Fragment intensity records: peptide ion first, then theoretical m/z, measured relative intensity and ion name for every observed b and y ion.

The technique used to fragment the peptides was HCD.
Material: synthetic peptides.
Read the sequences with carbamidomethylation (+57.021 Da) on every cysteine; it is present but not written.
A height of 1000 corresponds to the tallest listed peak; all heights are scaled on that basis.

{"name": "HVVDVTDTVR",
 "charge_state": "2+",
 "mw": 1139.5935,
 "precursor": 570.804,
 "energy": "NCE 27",
 "MZ": [175.119, 237.135, 274.187, 336.203, 375.235, 434.214, 451.230, 490.262, 502.275, 550.298, 591.310, 651.346, 690.378, 766.373, 805.405, 867.421, 904.473, 966.489, 1003.542],
 "intensity": [42, 1000, 6, 103, 109, 3, 65, 16, 4, 40, 74, 6, 109, 38, 180, 7, 944, 5, 178],
 "assignment": ["y1", "b2", "y2", "b3", "y3", "b8^2", "b4", "y4", "y9^2", "b5", "y5", "b6", "y6", "b7", "y7", "b8", "y8", "b9", "y9"]}

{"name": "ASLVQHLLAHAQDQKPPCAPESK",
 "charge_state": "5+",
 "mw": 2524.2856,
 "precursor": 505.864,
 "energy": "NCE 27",
 "MZ": [147.113, 159.076, 234.145, 272.160, 363.187, 371.229, 394.684, 443.210, 460.240, 485.901, 507.258, 531.277, 531.588, 555.267, 571.287, 592.961, 628.801, 630.656, 665.679, 676.342, 689.358, 691.308, 692.830, 719.029, 728.348, 752.051, 788.361, 796.878, 862.515, 885.413, 888.939, 945.481, 998.015, 1013.508, 1014.010, 1141.567],
 "intensity": [108, 630, 876, 47, 13, 26, 33, 609, 124, 42, 37, 69, 94, 140, 158, 161, 148, 343, 77, 1000, 74, 33, 153, 272, 272, 211, 145, 51, 47, 401, 54, 60, 18, 22, 22, 16],
 "assignment": ["y1", "b2", "y2", "b3", "y3", "b4", "y7^2", "y8^2", "y4", "y13^3", "y9^2", "y5", "y14^3", "y15^3", "y10^2", "y16^3", "y11^2", "y17^3", "b18^3", "y18^3", "b19^3", "y6", "y12^2", "y19^3", "y13^2", "y20^3", "y7", "y14^2", "b8", "y8", "y16^2", "y17^2", "b18^2", "y9", "y18^2", "y10"]}

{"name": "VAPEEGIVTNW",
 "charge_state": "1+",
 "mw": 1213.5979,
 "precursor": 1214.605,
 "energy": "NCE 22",
 "MZ": [319.140, 397.208, 420.188, 519.256, 526.251, 583.272, 632.340, 689.362, 696.356, 795.425, 818.404, 896.472, 947.447, 1010.515, 1044.500, 1115.537],
 "intensity": [12, 9, 20, 39, 96, 43, 22, 64, 479, 669, 71, 242, 6, 248, 1000, 19],
 "assignment": ["y2", "b4", "y3", "y4", "b5", "b6", "y5", "y6", "b7", "b8", "y7", "b9", "y8", "b10", "y9", "y10"]}

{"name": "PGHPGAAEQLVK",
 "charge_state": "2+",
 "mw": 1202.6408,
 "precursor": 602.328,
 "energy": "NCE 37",
 "MZ": [147.113, 155.081, 246.181, 292.140, 359.169, 359.265, 389.193, 423.199, 456.761, 479.741, 487.324, 517.252, 525.291, 588.289, 616.366, 687.404, 717.331, 758.441, 815.462, 845.390, 912.515, 958.474, 1057.542],
 "intensity": [306, 82, 174, 642, 55, 52, 53, 273, 98, 32, 73, 70, 21, 84, 26, 25, 144, 63, 215, 310, 1000, 184, 19],
 "assignment": ["y1", "b2", "y2", "b3", "b8^2", "y3", "b4", "b9^2", "y9^2", "b10^2", "y4", "b6", "y10^2", "b7", "y5", "y6", "b8", "y7", "y8", "b9", "y9", "b10", "b11"]}

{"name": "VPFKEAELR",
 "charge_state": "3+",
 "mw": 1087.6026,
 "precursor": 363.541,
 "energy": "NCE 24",
 "MZ": [175.119, 197.128, 244.645, 288.203, 373.214, 417.246, 446.748, 488.283, 495.274, 617.325, 745.420, 892.489],
 "intensity": [31, 16, 4, 129, 137, 38, 312, 98, 1000, 277, 287, 121],
 "assignment": ["y1", "b2", "y4^2", "y2", "y6^2", "y3", "y7^2", "y4", "y8^2", "y5", "y6", "y7"]}

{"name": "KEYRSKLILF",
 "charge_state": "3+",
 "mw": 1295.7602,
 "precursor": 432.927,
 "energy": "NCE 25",
 "MZ": [166.086, 258.145, 279.170, 289.158, 396.722, 453.264, 509.806, 520.319, 566.348, 577.309, 584.840, 664.341, 792.436, 905.520, 1018.604],
 "intensity": [986, 11, 182, 4, 19, 153, 674, 70, 1000, 4, 169, 10, 10, 31, 22],
 "assignment": ["y1", "b2", "y2", "b4^2", "b6^2", "b7^2", "b8^2", "y8^2", "b9^2", "b4", "y9^2", "b5", "b6", "b7", "b8"]}

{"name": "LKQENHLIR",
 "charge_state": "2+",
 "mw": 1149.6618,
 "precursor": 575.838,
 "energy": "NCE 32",
 "MZ": [175.119, 242.186, 288.203, 370.245, 401.287, 455.249, 519.296, 538.346, 652.389, 781.432, 863.473, 909.490, 976.557],
 "intensity": [233, 211, 85, 158, 102, 126, 512, 77, 174, 403, 48, 1000, 38],
 "assignment": ["y1", "b2", "y2", "b3", "y3", "y7^2", "y8^2", "y4", "y5", "y6", "b7", "y7", "b8"]}

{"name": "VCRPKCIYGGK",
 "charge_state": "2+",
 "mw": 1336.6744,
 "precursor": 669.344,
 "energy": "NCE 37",
 "MZ": [147.113, 204.134, 260.106, 261.156, 321.181, 401.197, 416.207, 424.219, 457.739, 513.260, 537.303, 539.270, 539.795, 567.781, 619.810, 641.355, 697.334, 801.386, 825.429, 914.470, 922.482, 1077.533, 1134.555, 1191.576, 1238.613],
 "intensity": [372, 546, 128, 1000, 20, 243, 500, 676, 96, 26, 115, 36, 19, 28, 99, 237, 102, 185, 33, 186, 190, 222, 179, 115, 29],
 "assignment": ["y1", "y2", "b2", "y3", "b5^2", "b6^2", "b3", "y4", "b7^2", "b4", "y5", "b8^2", "y9^2", "b9^2", "y10^2", "b5", "y6", "b6", "y7", "b7", "y8", "b8", "b9", "b10", "y10"]}

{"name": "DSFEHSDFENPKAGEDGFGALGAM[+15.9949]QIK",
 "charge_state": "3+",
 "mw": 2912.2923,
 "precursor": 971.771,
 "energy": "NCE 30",
 "MZ": [147.113, 260.197, 350.135, 535.291, 616.236, 663.349, 703.268, 752.821, 776.433, 818.295, 847.471, 853.433, 903.366, 910.454, 931.877, 1051.560, 1069.440, 1094.406, 1108.582, 1149.539, 1208.449, 1223.609, 1409.673, 1480.710],
 "intensity": [234, 240, 180, 167, 639, 467, 354, 307, 312, 325, 205, 620, 454, 200, 251, 190, 424, 525, 578, 475, 1000, 232, 291, 401],
 "assignment": ["y1", "y2", "b3", "y4", "b5", "y6", "b6", "b13^2", "y7", "b7", "y8", "y17^2", "b16^2", "y18^2", "b17^2", "y10", "b20^2", "b9", "y11", "y22^2", "b10", "y12", "y14", "y15"]}

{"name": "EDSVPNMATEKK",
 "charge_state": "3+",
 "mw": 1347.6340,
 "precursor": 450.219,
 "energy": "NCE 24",
 "MZ": [147.113, 245.077, 275.208, 288.671, 332.109, 354.191, 404.250, 411.213, 431.177, 459.739, 505.298, 509.273, 552.790, 576.335, 610.303, 642.273, 707.376, 821.419, 918.471],
 "intensity": [20, 10, 32, 3, 2, 6, 6, 18, 3, 1000, 33, 42, 37, 48, 14, 10, 52, 46, 41],
 "assignment": ["y1", "b2", "y2", "y5^2", "b3", "y6^2", "y3", "y7^2", "b4", "y8^2", "y4", "y9^2", "y10^2", "y5", "y11^2", "b6", "y6", "y7", "y8"]}

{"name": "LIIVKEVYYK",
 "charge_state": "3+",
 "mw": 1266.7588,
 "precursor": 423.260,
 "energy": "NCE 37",
 "MZ": [147.113, 227.175, 310.176, 415.226, 473.239, 572.308, 701.350, 829.445, 928.514],
 "intensity": [1000, 289, 427, 75, 425, 214, 281, 388, 198],
 "assignment": ["y1", "b2", "y2", "y6^2", "y3", "y4", "y5", "y6", "y7"]}